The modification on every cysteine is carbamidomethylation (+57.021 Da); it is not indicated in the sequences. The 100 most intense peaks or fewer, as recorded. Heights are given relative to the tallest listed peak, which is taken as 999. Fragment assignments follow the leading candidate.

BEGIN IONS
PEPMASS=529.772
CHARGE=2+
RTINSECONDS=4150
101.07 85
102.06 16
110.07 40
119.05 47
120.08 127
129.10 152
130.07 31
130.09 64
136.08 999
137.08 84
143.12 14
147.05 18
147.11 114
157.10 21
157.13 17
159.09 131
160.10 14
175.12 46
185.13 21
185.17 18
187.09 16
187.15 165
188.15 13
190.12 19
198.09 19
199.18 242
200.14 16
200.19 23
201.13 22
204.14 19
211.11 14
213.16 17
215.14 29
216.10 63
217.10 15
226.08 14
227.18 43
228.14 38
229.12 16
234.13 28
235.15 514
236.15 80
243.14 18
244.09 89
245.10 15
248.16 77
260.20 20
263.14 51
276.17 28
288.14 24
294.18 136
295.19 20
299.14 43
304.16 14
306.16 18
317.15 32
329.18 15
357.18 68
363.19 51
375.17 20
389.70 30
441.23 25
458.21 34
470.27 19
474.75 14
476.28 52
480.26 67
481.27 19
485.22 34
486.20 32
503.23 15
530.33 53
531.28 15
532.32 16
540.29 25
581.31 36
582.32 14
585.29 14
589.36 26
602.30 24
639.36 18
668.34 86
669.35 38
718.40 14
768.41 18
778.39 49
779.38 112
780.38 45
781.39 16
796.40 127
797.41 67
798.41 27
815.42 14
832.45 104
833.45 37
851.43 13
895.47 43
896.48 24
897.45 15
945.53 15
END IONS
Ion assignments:
101.07: Q immonium
120.08: F immonium
129.10: y1-H2O
130.09: y1-NH3
136.08: Y immonium
137.08: Y immonium isotope
147.11: y1
159.09: W immonium
160.10: W immonium isotope
198.09: internal QS-H2O
200.14: internal VQ-CO
216.10: internal QS
217.10: internal QS isotope
228.14: internal VQ
235.15: a2
236.15: a2 isotope
263.14: b2
276.17: y2-H2O
288.14: internal TW
294.18: y2
295.19: y2 isotope
299.14: internal QST-H2O
317.15: internal QST
375.17: internal STW
389.70: y6-H2O^2+
480.26: y3
481.27: y3 isotope
503.23: internal QSTW
581.31: y4
582.32: y4 isotope
668.34: y5
669.35: y5 isotope
778.39: y6-H2O
779.38: y6-NH3
780.38: y6-NH3 isotope
781.39: y6-NH3 2nd isotope
796.40: y6
797.41: y6 isotope
798.41: y6 2nd isotope
895.47: y7
896.48: y7 isotope
What it could be: {"YVQSTWFK": "99%"}
Monoisotopic mass: 1057.5233 Da
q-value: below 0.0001
Protein match: Protein ROT1 (ROT1, Q5ABP8)
Location: 140-147
Protein's organism: Candida albicans
Measured neutral mass: 1057.529 Da
Residues the ladder does not order: none
Looks chimeric with: LINEIIDTK (2+), giving b2 227.18, y2 248.16, y3 363.19, b4 470.27, y4 476.28, y5 589.36, y6 718.40, y7 832.45, y8 945.53

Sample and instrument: The sample derives from Candida albicans. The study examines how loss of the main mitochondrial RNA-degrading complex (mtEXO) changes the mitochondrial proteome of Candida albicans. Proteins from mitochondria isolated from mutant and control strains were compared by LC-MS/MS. Protease used: trypsin. Instrument: LTQ Orbitrap Elite, HCD.